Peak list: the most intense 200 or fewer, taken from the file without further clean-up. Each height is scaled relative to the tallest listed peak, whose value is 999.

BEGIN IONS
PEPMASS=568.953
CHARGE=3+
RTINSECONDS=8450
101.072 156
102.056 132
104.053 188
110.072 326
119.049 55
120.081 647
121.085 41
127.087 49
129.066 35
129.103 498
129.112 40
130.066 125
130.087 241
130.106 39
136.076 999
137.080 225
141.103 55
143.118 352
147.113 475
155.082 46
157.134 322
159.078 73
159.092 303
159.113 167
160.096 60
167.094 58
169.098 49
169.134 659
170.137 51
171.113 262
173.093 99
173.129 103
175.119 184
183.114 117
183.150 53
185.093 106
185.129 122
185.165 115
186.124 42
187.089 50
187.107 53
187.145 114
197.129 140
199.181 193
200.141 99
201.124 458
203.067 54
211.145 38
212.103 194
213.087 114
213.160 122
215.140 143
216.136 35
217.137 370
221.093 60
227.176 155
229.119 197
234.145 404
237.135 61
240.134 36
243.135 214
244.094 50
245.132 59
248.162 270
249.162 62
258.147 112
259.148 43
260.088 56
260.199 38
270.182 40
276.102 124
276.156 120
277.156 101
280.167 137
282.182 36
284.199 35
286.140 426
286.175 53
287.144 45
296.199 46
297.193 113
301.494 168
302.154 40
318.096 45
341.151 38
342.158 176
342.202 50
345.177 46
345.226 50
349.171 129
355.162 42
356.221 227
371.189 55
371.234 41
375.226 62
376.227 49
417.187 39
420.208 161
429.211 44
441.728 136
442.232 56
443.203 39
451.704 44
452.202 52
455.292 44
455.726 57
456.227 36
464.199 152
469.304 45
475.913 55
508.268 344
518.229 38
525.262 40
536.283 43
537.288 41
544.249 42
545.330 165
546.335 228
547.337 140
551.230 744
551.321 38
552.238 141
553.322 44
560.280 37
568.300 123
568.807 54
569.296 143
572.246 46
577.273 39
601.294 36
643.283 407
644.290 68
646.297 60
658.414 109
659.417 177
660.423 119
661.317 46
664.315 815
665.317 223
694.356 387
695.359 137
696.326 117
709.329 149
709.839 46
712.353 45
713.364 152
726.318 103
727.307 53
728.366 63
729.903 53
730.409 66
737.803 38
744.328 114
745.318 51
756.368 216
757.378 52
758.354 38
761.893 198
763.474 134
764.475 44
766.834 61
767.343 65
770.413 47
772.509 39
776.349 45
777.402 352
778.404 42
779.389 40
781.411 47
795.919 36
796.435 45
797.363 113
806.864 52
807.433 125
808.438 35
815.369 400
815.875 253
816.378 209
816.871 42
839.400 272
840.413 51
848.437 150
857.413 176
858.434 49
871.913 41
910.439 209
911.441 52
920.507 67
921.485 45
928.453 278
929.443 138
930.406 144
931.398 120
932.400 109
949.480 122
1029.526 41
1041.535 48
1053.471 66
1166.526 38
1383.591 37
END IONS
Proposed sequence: FH[Carbamidomethyl]TEALTALLSDDSK - medium
Measured neutral mass: 1703.837 Da
Peak identities: 102.056 = E immonium, 110.072 = H immonium, 120.081 = F immonium, 121.085 = F immonium iso1, 129.103 = y1-H2O+, 130.087 = y1-NH3+, 147.113 = y1+, 216.136 = y2-H2O+, 234.145 = y2+, 286.175 = internal ALT, 318.096 = internal SDD, 342.158 = b2+, 349.171 = y3+, 420.208 = b7-H2O++, 429.211 = b7++, 443.203 = b3+, 455.726 = b8-H2O++, 456.227 = b8-H2O++ iso1, 464.199 = y4+, 544.249 = a4+, 551.230 = y5+, 552.238 = y5+ iso1, 572.246 = b4+, 643.283 = b5+, 644.290 = b5+ iso1, 664.315 = y6+, 665.317 = y6+ iso1, 756.368 = b6+, 757.378 = b6+ iso1, 777.402 = y7+, 778.404 = y7+ iso1, 779.389 = y14++, 839.400 = b7-H2O+, 848.437 = y8+, 857.413 = b7+, 910.439 = b8-H2O+, 911.441 = b8-H2O+ iso1, 928.453 = b8+, 949.480 = y9+, 1041.535 = b9+

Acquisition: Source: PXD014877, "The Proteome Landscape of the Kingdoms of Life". Sample details: organism: Gallus gallus; fraction: high-pH fraction 7. The protein sample was treated with trypsin for digestion. The mass spectrometer used was Q Exactive, with HCD as the fragmentation method.